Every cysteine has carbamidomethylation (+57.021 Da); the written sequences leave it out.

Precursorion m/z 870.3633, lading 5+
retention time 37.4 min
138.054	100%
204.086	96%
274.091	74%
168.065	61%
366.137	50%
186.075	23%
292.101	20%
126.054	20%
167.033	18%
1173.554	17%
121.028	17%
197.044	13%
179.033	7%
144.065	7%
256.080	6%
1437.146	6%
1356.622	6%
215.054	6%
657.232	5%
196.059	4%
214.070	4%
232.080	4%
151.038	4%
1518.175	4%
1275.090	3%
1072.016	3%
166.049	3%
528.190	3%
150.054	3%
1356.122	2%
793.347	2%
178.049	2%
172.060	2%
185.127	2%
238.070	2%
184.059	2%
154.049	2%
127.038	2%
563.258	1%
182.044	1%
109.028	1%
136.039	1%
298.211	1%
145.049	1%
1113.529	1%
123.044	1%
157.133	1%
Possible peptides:
1. IALFFCADKAN[Glycan:HexNAc4Hex5NeuAc2]VTEEQMR | highly likely
PTMs: an N-glycan of composition HexNAc4Hex5NeuAc2 on N11
Calculated mass: 4346.7962 Da
Error: -3.7 ppm
Share of listed intensity explained: 79%
Bond coverage: 4 of 17
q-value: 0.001
Source protein: Lipocalin/cytosolic fatty-acid binding domain-containing protein (LOC100050100, A0A9L0RPN5)
Position in protein: 140-157
Taxon: Equus caballus
Neutral mass: 4346.780 Da
Order taken from the database: I1-A2, F4-V12, T13-E14, E15-R18
Assigned peaks: 563.26 y4 | 793.35 y6 +TE | 185.13 b2 +IA | 298.21 b3 +L | 157.13 a2 | 138.05 ox HexNAc fragment | 144.07 ox HexNAc fragment | 168.07 ox HexNAc-2H2O | 186.08 ox HexNAc-H2O | 204.09 ox HexNAc | 274.09 ox NeuAc-H2O | 292.10 ox NeuAc | 366.14 ox HexHexNAc | 528.19 ox Hex2HexNAc | 657.23 ox HexHexNAcNeuAc | 1072.02 Y0++ | 1173.55 Y1++ | 1275.09 Y2++ | 1356.12 Y3++ | 1437.15 Y4++ | 1518.18 Y5++ | 1356.62 Y3++ isotope

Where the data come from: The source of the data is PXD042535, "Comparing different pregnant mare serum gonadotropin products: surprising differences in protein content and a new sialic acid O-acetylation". This sample is of Equus caballus origin. The study compares the protein composition and the site-specific N-glycosylation of four commercial pregnant mare serum gonadotropin (equine chorionic gonadotropin) products by proteomics. Each product is one run, analysed for protein identification and glycopeptides. Proteins were digested with trypsin. Measured on Q Exactive.